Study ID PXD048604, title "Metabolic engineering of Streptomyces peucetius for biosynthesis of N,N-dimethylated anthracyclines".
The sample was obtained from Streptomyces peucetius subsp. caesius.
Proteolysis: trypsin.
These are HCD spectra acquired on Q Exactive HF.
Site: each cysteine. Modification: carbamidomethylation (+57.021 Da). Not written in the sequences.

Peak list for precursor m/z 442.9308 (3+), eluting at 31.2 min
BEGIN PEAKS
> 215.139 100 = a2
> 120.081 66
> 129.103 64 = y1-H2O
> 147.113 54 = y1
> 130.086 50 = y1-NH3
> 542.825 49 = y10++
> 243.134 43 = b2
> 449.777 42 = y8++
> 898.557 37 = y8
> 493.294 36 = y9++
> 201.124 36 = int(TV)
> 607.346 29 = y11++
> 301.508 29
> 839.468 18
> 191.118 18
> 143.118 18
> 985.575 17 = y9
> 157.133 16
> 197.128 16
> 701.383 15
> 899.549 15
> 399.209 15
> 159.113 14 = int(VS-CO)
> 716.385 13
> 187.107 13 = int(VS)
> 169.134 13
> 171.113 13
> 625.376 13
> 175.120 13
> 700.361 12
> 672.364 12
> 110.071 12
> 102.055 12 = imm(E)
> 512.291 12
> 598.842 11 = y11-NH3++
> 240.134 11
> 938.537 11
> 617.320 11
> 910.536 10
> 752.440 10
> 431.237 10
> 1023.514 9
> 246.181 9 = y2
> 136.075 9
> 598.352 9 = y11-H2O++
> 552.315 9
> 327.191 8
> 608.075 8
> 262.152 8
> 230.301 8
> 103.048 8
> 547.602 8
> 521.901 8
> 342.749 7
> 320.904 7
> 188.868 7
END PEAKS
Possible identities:
1. LEVSPLRGQTVK | high, 99%
Intensity explained: 55% | Bond coverage: 6 of 11 | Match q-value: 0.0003 | Protein: Dihydrolipoamide acetyltransferase component of pyruvate dehydrogenase complex (sucB, A0ABY6I6W8) | Observed mass: 1325.771 Da